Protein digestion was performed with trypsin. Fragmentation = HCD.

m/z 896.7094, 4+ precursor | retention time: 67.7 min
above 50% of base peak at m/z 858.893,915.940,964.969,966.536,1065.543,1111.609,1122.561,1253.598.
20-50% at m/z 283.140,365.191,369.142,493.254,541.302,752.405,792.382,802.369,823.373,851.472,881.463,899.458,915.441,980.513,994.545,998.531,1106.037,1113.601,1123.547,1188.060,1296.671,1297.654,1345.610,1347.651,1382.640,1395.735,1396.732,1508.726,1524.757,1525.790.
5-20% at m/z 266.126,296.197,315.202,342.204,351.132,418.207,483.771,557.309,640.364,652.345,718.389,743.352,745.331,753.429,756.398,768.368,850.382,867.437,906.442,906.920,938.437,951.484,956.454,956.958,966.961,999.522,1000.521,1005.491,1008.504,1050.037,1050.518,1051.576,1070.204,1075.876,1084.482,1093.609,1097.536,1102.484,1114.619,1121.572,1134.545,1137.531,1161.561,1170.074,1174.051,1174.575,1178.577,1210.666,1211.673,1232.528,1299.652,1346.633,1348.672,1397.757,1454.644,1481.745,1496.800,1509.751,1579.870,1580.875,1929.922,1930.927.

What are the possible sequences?
LNHQTSEQYMIYHAIVPANYVIVRPNGDVEI [99%]

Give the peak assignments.
964.969 [b16^2], 1111.609 [y10], 858.893 [b14^2], 915.940 [b15^2 M+1], 915.441 [b15^2], 365.191 [b3], 980.513 [y9-H2O], 283.140 [int(PAN)], 998.531 [y9], 1106.037 [b19^2], 881.463 [y8-H2O], 899.458 [y8], 823.373 [b13^2], 493.254 [b4], 1345.610 [b11], 850.382 [b14-NH3^2], 938.437 [b8], 1211.673 [y11 M+1], 1232.528 [b10], 342.204 [y3-H2O], 956.958 [b16-NH3^2 M+1], 743.352 [y7], 1093.609 [y10-H2O], 906.920 [b15-NH3^2], 1178.577 [b20-H2O^2], 1210.666 [y11], 956.454 [b16-NH3^2], 1097.536 [b19-NH3^2], 906.442 [b15-H2O^2], 1084.482 [b9-NH3]

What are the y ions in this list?
y7, y8, y9, y10 and y11.

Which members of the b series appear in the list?
b3, b4, b8, b10, b11, b13, b14, b15, b16 and b19.

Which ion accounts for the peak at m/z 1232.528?
Assignment for m/z 1232.528: b10, i.e. the first 10 residues (LNHQTSEQYM), charge 1+.

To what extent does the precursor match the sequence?
By calculation the m/z is 896.7055, which means an error of +4.3 ppm.